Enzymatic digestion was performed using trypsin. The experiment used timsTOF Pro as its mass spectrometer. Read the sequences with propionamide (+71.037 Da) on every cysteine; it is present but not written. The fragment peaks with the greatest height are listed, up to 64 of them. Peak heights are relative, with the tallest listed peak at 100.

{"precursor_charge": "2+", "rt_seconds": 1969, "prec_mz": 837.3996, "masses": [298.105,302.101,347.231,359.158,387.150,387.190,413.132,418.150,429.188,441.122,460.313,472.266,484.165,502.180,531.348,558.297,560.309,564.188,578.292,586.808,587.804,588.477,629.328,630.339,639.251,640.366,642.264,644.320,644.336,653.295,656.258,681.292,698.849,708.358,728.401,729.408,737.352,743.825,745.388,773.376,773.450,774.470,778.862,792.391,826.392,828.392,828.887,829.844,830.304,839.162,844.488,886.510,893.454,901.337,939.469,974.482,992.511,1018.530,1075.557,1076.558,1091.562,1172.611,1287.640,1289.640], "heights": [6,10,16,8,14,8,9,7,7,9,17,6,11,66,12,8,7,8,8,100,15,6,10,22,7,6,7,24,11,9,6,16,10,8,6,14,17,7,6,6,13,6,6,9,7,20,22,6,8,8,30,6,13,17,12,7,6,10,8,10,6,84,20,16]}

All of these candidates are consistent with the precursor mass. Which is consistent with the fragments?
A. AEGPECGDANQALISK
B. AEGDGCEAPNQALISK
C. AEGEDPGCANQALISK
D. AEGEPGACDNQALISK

C
Number of matched b and y ions: 8 for A, 6 for B, 17 for C and 9 for D.

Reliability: very strong, 99%
Labelled peaks: {"y3": 347.231, "a4": 359.158, "b4": 387.150, "y4": 460.313, "b5-H2O": 484.165, "b5": 502.180, "y5": 531.348, "y11-NH3²⁺": 578.292, "y11²⁺": 586.808, "internal PGCANQ": 642.264, "y12²⁺": 644.320, "b7": 656.258, "y14²⁺": 737.352, "y7": 773.450, "prec-H2O²⁺": 828.392, "prec-NH3²⁺": 828.887, "b8": 830.304, "y8": 844.488, "b9": 901.337, "y9": 1018.530, "y10": 1075.557, "y10 13C": 1076.558, "y11": 1172.611, "y12": 1287.640}